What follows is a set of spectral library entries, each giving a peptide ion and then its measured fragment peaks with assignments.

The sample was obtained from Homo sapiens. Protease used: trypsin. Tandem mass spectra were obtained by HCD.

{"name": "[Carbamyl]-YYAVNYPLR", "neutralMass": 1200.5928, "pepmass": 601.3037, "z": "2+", "peak_mz": [110.071, 112.087, 115.087, 116.071, 120.081, 129.102, 136.076, 143.118, 147.113, 158.092, 159.092, 169.097, 171.112, 175.119, 179.081, 183.149, 186.087, 199.180, 201.123, 207.076, 207.113, 209.092, 211.144, 226.119, 227.103, 227.175, 229.129, 235.108, 244.130, 250.118, 260.197, 271.177, 279.096, 285.154, 299.139, 299.172, 302.114, 325.118, 325.225, 327.134, 342.202, 368.230, 370.140, 375.167, 385.256, 398.172, 441.177, 515.329, 531.292, 548.318, 556.289, 630.360, 645.335, 662.362, 671.315, 745.384, 761.432, 815.449, 832.468, 857.395, 860.410, 973.499, 985.485, 995.530], "rel_int": [26, 24, 26, 19, 71, 410, 999, 50, 46, 40, 42, 31, 32, 291, 410, 35, 31, 170, 49, 205, 32, 27, 44, 86, 18, 60, 23, 51, 68, 24, 23, 34, 22, 27, 111, 26, 20, 36, 18, 45, 30, 201, 213, 19, 121, 28, 60, 40, 39, 109, 94, 23, 40, 289, 117, 61, 231, 24, 354, 208, 55, 45, 21, 162], "annotation": ["", "immonium R-17", "", "", "", "", "immonium Y", "int(AV-28)", "", "y1-17", "", "", "int(AV)", "y1", "a1", "int(PL-28)", "", "", "", "b1", "int(YA-28)", "", "int(PL)", "", "", "", "", "int(YA)", "", "", "", "y2-17", "", "int(AVN)", "", "", "", "", "", "", "", "y3-17", "b2", "int(NYP)", "y3", "", "b3", "", "y4-17", "y4", "", "", "y5-17", "y5", "", "", "y6", "y7-17", "y7", "", "", "", "", "y8"]}
ID confidence: 99%

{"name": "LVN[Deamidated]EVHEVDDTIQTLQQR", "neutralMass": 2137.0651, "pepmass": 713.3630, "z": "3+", "peak_mz": [101.071, 110.071, 120.081, 123.080, 129.102, 136.075, 157.097, 175.119, 185.165, 187.145, 212.102, 213.159, 221.059, 237.137, 239.153, 242.149, 267.109, 277.154, 286.150, 303.178, 366.176, 371.234, 378.212, 407.141, 408.148, 409.157, 414.209, 431.235, 451.206, 481.205, 528.234, 542.246, 543.254, 544.320, 576.262, 610.244, 626.785, 645.367, 693.355, 698.228, 709.307, 755.418, 756.400, 773.425, 775.421, 822.400, 886.505, 921.474, 939.369, 940.358, 963.464, 1022.403, 1036.486, 1040.411, 1151.532, 1152.508, 1208.552, 1217.604, 1234.557, 1252.581, 1253.557], "rel_int": [54, 42, 27, 11, 48, 29, 11, 57, 156, 44, 18, 55, 59, 30, 21, 20, 31, 103, 20, 45, 20, 19, 36, 24, 39, 243, 25, 91, 20, 28, 31, 70, 999, 85, 10, 27, 18, 180, 29, 10, 10, 56, 67, 259, 10, 42, 28, 36, 23, 10, 11, 25, 25, 22, 38, 24, 20, 17, 60, 68, 24], "annotation": ["immonium Q", "immonium H", "", "", "", "", "", "y1", "a2", "", "", "b2", "", "", "", "int(IQ)", "int(HE)", "", "y2-17", "y2", "int(EVH)", "", "y6-18^2+", "", "", "", "y3-17", "y3", "", "int(N[Deamidated]EVH)", "", "", "", "y4", "b10^2+", "", "b11^2+", "y5", "b6", "", "", "y6-18", "y6-17", "y6", "", "b7", "y7", "b8", "", "", "y16^2+", "", "b9", "", "b10", "", "", "y10", "b11-18", "b11", ""]}
ID confidence: 99%